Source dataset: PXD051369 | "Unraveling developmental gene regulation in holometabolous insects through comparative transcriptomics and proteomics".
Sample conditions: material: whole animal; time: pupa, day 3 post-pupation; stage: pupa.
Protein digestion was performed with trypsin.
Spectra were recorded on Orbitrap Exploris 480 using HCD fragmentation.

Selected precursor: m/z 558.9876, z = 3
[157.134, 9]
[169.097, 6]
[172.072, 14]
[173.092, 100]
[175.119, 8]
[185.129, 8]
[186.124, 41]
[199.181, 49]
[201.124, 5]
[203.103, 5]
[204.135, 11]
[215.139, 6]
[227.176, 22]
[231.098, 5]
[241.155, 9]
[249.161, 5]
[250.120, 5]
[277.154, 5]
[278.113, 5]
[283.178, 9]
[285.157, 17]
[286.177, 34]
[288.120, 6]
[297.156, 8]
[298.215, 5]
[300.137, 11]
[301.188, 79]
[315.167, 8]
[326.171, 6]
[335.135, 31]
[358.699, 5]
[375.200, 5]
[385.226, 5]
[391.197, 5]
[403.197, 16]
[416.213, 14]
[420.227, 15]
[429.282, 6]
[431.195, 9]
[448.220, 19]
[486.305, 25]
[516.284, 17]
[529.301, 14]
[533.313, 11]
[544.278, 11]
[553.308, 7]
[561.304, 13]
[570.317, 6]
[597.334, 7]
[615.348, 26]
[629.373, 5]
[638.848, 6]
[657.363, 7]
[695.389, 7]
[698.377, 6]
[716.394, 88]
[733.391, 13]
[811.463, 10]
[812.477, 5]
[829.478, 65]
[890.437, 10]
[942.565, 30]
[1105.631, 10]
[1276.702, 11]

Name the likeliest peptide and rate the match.
TALLGNYLLTEGKPGK (prob. 99%)

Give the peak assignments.
204.135 [y2+]; 301.188 [y3+]; 429.282 [y4+]; 486.305 [y5+]; 615.348 [y6+]; 716.394 [y7+]; 358.699 [y7++]; 829.478 [y8+]; 942.565 [y9+]; 1105.631 [y10+]; 553.308 [y10++]; 1276.702 [y12+]; 638.848 [y12++]; 695.389 [y13++]; 173.092 [b2+]; 286.177 [b3+]; 570.317 [b6+]; 733.391 [b7+]; 186.124 [y2-H2O+]; 283.178 [y3-H2O+]; 597.334 [y6-H2O+]; 698.377 [y7-H2O+]; 811.463 [y8-H2O+]; 157.134 [int(AL-CO)]; 172.072 [int(GN)]; 185.129 [int(AL)]; 199.181 [int(LL-CO)]; 203.103 [int(TE-CO)]; 215.139 [int(LT)]; 227.176 [int(LL)]; 231.098 [int(TE)]; 249.161 [int(YL-CO)]; 250.120 [int(NY-CO)]; 277.154 [int(YL)]; 278.113 [int(NY)]; 285.157 [int(LGN)]; 288.120 [int(TEG)]; 297.156 [int(EGK-H2O)]; 298.215 [int(ALL)]; 315.167 [int(EGK)]; 335.135 [int(GNY)]; 391.197 [int(NYL)]; 416.213 [int(TEGK)]; 448.220 [int(LGNY)]

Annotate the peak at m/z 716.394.
m/z 716.394 is identified as y7+, representing the last 7 residues (TEGKPGK), charge 1+.

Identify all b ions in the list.
b2, b3, b6 and b7.

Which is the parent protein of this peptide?
DUF1907 domain-containing protein (101745847, A0A8R2QUA0), residues 189 to 204.